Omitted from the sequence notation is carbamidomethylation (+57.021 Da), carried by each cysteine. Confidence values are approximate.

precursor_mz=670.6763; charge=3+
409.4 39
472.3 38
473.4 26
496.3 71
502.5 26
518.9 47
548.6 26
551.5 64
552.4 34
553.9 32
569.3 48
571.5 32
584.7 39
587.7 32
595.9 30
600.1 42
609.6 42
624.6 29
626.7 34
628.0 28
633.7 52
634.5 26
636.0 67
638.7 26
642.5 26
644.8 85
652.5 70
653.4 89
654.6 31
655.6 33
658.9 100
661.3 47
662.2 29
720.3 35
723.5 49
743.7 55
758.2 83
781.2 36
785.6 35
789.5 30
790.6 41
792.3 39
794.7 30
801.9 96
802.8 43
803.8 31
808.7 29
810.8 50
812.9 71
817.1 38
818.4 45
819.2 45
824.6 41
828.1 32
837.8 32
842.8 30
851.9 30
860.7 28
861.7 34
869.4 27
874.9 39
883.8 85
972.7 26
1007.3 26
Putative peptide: DEGASITQLGITTNLSAYR (prob. 99%)
Elemental formula: C85H140N24O32; Monoisotopic mass: 2009.0065 Da; Intensity explained: 20%; Protein: Choline transporter-like protein (SLC44A4, A0A8I3NPI6); Order taken from the database: D1-E2, G3-L9, I11-T12, A17-R19
Fragment assignments: y17++ 883.8 | b13++ 644.8 | b15++ 758.2 | y4+ 496.3 | y6+ 723.5 | y5+ 609.6 | y7+ 824.6 | y3+ 409.4 | y10++ 548.6 | b10+ 972.7

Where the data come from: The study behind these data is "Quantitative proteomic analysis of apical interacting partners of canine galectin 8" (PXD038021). Derived from Canis lupus familiaris. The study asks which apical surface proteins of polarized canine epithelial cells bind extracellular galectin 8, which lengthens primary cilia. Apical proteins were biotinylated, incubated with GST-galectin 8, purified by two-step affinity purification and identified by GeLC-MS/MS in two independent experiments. Conditions of this sample: treatment: GST-galectin 8 pull-down; extract: apical biotinylation and two-step affinity purification. Peptides were generated by digestion with trypsin. Data were collected with CID fragmentation on LTQ Orbitrap Elite. Fragment tolerance: 0.5 m/z.